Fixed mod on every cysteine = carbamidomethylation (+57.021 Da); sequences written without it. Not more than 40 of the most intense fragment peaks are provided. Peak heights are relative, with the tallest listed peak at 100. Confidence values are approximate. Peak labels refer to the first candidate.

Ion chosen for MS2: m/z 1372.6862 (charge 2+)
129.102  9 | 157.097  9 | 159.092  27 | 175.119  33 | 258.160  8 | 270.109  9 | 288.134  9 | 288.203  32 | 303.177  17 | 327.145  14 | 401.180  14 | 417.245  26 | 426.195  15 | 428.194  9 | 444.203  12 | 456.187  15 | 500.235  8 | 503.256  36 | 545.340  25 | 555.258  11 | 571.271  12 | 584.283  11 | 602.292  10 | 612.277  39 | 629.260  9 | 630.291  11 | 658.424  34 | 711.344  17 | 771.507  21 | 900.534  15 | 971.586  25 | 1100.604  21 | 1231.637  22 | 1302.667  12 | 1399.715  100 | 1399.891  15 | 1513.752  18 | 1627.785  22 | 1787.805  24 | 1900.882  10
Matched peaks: [(129.102, "a2+"), (157.097, "b2+"), (159.092, "Imm-W"), (175.119, "y1+"), (288.134, "internal-TW"), (288.203, "y2+"), (401.180, "internal-WVD"), (417.245, "y3+"), (426.195, "b5-H2O+"), (545.340, "y4+"), (602.292, "a6+"), (612.277, "b6-H2O+"), (629.260, "internal-PAMEAE"), (630.291, "b6+"), (658.424, "y5+"), (711.344, "b7-H2O+"), (771.507, "y6+"), (971.586, "y8+")]
Proposed sequence: GVEGTWVDICNNPAMEAEILKEIR (0.90)
PTMs: only the fixed ones
Explained intensity: 46%
Bond coverage: 9 of 23
Source protein: Long-chain-fatty-acid--CoA ligase 4 (ACSL4, O60488)
Protein's organism: Homo sapiens
Order not shown by the fragments: G1-V2, E3-W6, V7-E16, A17-E18

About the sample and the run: organism=Homo sapiens. Conditions of this sample: clinical group: histologically normal; time: fetal; material: liver; extract: basic reversed-phase peptide fractionation; method: basic reversed-phase fractionation, LTQ Orbitrap Elite; fraction: 35. Digestion protease: trypsin. Note that fragmentation was by HCD.